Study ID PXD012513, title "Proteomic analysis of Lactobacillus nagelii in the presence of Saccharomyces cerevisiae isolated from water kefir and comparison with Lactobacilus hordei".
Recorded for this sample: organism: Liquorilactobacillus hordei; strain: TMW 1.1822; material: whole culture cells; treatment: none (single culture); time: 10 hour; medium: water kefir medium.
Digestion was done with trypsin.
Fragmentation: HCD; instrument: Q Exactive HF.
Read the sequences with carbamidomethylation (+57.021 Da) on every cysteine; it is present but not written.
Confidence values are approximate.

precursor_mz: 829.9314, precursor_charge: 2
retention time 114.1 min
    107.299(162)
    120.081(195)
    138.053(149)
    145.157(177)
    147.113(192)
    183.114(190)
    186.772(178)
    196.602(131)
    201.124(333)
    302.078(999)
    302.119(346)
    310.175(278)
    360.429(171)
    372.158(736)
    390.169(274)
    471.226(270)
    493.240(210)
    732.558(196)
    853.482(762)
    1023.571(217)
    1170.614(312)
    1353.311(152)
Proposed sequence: ELM(+15.99)VM(+15.99)GIPSFIVYK (0.90)
PTMs: oxidation on M3 and oxidation on M5
Elemental formula: C77H123N15O21S2
Monoisotopic mass: 1657.8459 Da
Precursor error: +1.4 ppm
Backbone bonds with an ion: 6 of 13
From protein: Thiol reductase thioredoxin (BSQ49_07955, A0A3Q8CDR0)
Species: Liquorilactobacillus hordei
Neutral mass: 1657.848 Da
Fragment ions:
immonium F	120.081
y(1)	147.113
y(2)	310.175
b(3)-H2O	372.158
b(3)	390.169
b(4)-H2O	471.226
y(7)	853.482
y(9)	1023.571
y(10)	1170.614